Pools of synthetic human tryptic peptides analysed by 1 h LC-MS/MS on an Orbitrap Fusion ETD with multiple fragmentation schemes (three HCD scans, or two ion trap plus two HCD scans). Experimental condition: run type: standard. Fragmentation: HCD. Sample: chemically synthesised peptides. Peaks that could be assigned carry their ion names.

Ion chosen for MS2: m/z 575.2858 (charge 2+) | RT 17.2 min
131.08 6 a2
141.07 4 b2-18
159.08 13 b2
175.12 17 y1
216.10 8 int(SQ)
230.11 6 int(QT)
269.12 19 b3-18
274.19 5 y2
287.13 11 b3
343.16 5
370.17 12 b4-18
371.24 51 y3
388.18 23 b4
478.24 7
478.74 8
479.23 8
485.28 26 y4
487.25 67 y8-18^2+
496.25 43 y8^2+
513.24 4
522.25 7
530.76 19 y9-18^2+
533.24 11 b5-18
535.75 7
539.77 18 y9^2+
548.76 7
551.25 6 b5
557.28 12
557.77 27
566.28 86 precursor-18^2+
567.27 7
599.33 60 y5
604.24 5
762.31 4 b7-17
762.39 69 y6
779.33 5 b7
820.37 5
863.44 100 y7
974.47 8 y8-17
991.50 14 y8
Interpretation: ASQTYNNPVR, probability 0.99
Modifications: none
Formula: C48H76N16O17
Error: -0.3 ppm
Explained intensity: 87%
Bonds covered: 9 of 9
Observed mass: 1148.557 Da
Order not fixed by the main ion series: none